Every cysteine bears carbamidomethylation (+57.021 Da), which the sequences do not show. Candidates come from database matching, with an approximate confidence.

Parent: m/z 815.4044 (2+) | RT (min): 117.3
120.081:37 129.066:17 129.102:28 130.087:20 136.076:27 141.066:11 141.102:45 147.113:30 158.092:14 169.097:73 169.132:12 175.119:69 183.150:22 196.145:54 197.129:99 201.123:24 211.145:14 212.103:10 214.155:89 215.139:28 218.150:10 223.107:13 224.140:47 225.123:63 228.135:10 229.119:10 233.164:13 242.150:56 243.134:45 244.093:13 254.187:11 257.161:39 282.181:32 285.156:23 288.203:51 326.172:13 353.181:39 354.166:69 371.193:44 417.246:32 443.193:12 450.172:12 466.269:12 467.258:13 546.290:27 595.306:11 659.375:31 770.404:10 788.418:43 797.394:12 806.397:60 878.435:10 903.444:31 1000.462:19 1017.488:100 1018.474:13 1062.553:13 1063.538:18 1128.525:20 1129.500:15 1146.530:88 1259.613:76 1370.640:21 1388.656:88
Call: QLELENDELEELR
P(correct): 0.99
Modified residues: none; Monoisotopic mass: 1628.7893 Da; Error: +3.0 ppm; Matched intensity: 62%; Protein's organism: Caenorhabditis elegans; Neutral mass: 1628.794 Da; Order taken from the database: Q1-L2
Peak annotations:
120.081 37 none
129.066 17 none
129.102 28 none
130.087 20 none
136.076 27 none
141.066 11 none
141.102 45 none
147.113 30 none
158.092 14 y1-NH3
169.097 73 none
169.132 12 none
175.119 69 y1
183.150 22 none
196.145 54 none
197.129 99 none
201.123 24 none
211.145 14 none
212.103 10 none
214.155 89 a2
215.139 28 int(LE-CO)
218.150 10 none
223.107 13 none
224.140 47 b2-H2O
225.123 63 b2-NH3
228.135 10 none
229.119 10 none
233.164 13 none
242.150 56 b2
243.134 45 int(LE)
244.093 13 int(EN)
254.187 11 none
257.161 39 none
282.181 32 none
285.156 23 none
288.203 51 y2
326.172 13 none
353.181 39 b3-H2O
354.166 69 b3-NH3
371.193 44 b3
417.246 32 y3
443.193 12 none
450.172 12 none
466.269 12 b4-H2O
467.258 13 none
546.290 27 y4
595.306 11 b5-H2O
659.375 31 y5
770.404 10 y6-H2O
788.418 43 y6
797.394 12 none
806.397 60 parent-H2O^2
878.435 10 none
903.444 31 y7
1000.462 19 y8-NH3
1017.488 100 y8
1018.474 13 none
1062.553 13 none
1063.538 18 none
1128.525 20 y9-H2O
1129.500 15 y9-NH3
1146.530 88 y9
1259.613 76 y10
1370.640 21 y11-H2O
1388.656 88 y11

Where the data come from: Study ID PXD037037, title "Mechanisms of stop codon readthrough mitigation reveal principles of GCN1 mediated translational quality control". Species in the dataset: Caenorhabditis elegans and Homo sapiens. Digestion was done with trypsin. The spectra come from Q Exactive HF, and fragmentation was by HCD.